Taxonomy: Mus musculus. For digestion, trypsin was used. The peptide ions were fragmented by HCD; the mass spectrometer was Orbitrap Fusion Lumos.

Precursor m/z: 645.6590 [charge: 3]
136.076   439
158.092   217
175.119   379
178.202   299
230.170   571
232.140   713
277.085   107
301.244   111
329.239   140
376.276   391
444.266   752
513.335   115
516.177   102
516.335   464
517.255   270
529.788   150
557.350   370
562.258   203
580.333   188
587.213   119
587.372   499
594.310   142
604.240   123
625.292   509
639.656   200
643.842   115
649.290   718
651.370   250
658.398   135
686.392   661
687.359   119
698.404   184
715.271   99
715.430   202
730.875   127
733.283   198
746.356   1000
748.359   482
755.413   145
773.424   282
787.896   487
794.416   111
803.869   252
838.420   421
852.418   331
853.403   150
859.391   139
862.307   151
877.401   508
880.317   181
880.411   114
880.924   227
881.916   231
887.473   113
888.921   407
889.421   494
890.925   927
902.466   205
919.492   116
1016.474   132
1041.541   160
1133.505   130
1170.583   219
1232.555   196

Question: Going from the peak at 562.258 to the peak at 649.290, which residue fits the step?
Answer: Peak-to-peak difference 87.032; matches serine (S), residue mass 87.032.

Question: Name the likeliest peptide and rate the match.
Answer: (+229.16)-VDLESEREVSSNEGR, secure, 99%

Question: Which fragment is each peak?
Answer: 158.092 [y1-NH3] | 175.119 [y1] | 230.170 [intact tag] | 232.140 [y2] | 301.244 [a1] | 329.239 [b1] | 444.266 [b2] | 517.255 [y9²⁺] | 529.788 [b7²⁺] | 557.350 [b3] | 562.258 [y5] | 594.310 [b8²⁺] | 625.292 [y11²⁺] | 639.656 [p-H2O³⁺] | 643.842 [b9²⁺] | 649.290 [y6] | 658.398 [a4] | 686.392 [b4] | 687.359 [b10²⁺] | 730.875 [b11²⁺] | 746.356 [y13²⁺] | 748.359 [y7] | 755.413 [b5-H2O] | 773.424 [b5] | 787.896 [b12²⁺] | 803.869 [y14²⁺] | 852.418 [b13²⁺] | 859.391 [y8-H2O] | 877.401 [y8] | 880.924 [b14²⁺] | 902.466 [b6] | 1016.474 [y9-NH3] | 1041.541 [b7-NH3] | 1170.583 [b8-NH3] | 1232.555 [y11-NH3]

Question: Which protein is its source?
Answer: Ras-related protein Rap-2a (Rap2a, Q80ZJ1), residues 118 to 132.

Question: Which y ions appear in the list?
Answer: y1, y2, y5, y6, y7, y8, y9, y11, y13 and y14.

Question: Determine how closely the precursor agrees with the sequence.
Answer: Theoretical m/z = 645.6587, thus error = +0.4 ppm.

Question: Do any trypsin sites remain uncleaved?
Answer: 1, namely after R7.